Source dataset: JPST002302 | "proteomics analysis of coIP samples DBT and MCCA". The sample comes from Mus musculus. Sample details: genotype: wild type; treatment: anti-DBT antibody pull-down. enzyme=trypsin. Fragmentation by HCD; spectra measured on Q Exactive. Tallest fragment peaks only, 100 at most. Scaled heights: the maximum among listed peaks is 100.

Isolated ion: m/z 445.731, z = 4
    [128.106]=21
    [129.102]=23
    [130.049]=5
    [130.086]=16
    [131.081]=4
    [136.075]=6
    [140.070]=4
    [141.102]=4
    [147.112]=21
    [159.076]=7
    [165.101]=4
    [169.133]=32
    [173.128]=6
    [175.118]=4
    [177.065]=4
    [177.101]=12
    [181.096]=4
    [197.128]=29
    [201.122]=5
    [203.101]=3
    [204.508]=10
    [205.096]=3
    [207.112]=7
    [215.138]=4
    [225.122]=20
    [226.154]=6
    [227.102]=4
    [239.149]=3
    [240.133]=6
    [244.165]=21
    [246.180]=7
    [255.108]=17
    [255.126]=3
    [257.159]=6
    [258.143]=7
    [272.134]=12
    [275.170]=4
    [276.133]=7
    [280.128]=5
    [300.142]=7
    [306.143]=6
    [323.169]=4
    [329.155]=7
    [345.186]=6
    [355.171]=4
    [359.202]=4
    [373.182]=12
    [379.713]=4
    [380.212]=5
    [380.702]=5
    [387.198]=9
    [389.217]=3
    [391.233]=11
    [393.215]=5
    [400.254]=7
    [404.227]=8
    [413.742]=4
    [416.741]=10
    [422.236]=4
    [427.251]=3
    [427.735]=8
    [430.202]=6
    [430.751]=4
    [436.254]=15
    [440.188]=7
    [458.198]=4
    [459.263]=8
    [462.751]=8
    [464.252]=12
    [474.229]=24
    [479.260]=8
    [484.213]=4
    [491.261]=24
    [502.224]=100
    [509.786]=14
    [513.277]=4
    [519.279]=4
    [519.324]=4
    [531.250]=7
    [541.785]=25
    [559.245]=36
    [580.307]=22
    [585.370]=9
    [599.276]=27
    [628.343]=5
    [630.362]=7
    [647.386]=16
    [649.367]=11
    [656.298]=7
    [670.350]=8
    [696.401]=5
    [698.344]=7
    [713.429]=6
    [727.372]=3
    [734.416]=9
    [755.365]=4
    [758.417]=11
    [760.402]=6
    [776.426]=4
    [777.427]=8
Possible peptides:
* DRTEPVTGFQK[+57.0215]AM[+15.9949]VK - very likely
Mods: carbamidomethylation on K11 and oxidation on M13
Calculated monoisotopic mass: 1778.8985 Da
Bonds covered: 13 of 14
Source protein: Lipoamide acyltransferase component of branched-chain alpha-keto acid dehydrogenase complex, mitochondrial (Dbt, P53395)
Location: 251-265
Precursor neutral mass: 1778.895 Da
What each peak is:
b4	502.224
b5	599.276
y9^2	541.785
a4	474.229
y8^2	491.261
y1-H2O	129.102
y1	147.112
b2-NH3	255.108
y1-NH3	130.086
y9-CH4SO^2	509.786
y4	464.252
b3	373.182
b2	272.134
y5	649.367
y5-CH4SO	585.370
RTE internal	387.198
y8-CH4SO^2	459.263
y6	777.427
a6	670.350
y7^2	462.751
b5^2	300.142
b6	698.344
y4-CH4SO	400.254
y2	246.180
VTG internal	258.143
TGF internal	306.143
VTG-H2O internal	240.133
y6-CH4SO	713.429
a3	345.186
y6-NH3	760.402
y3	393.215
y6-NH3^2	380.702
b3-H2O	355.171
y7-CH4SO^2	430.751
b4-H2O	484.213
y6^2	389.217